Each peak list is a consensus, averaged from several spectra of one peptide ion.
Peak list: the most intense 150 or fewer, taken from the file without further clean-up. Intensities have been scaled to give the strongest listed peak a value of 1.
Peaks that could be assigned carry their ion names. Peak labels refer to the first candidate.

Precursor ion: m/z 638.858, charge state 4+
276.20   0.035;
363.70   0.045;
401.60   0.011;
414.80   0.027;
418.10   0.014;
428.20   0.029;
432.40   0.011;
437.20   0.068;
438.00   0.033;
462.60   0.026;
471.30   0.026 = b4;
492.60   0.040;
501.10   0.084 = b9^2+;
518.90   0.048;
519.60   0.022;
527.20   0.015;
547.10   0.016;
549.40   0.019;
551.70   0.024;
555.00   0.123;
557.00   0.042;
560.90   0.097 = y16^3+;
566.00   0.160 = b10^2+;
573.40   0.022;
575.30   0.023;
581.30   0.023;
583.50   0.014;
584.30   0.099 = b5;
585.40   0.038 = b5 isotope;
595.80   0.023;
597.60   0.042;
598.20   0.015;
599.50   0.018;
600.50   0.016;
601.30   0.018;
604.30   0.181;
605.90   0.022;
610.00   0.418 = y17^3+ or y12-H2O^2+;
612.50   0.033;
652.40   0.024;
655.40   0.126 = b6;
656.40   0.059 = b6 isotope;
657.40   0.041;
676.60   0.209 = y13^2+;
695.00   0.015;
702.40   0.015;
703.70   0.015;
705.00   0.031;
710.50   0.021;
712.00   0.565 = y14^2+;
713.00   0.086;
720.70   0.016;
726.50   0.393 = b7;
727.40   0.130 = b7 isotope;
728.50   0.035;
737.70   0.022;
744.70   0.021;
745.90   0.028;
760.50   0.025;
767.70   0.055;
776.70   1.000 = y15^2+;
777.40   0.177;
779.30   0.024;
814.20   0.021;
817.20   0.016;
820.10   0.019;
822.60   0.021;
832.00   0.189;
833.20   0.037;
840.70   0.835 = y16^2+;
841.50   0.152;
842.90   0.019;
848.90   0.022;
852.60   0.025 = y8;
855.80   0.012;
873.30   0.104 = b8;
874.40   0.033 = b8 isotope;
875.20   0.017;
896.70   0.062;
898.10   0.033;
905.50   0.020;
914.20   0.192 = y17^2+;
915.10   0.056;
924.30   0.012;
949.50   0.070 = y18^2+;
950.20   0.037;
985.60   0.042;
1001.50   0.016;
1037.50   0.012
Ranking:
1) KNDLLAAFQEADSILAAVNKPPVK, high
Modified residues: none
Calculated mass: 2551.4010 Da
Share of listed intensity explained: 65%
Protein match: Ribosome quality control complex subunit 2 (mtr1, Q9USN8)
Protein's organism: Schizosaccharomyces pombe

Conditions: The sample was prepared from Schizosaccharomyces pombe. Fragmentation type: CID. Fragments were measured at unit resolution, so match them within 0.5 m/z.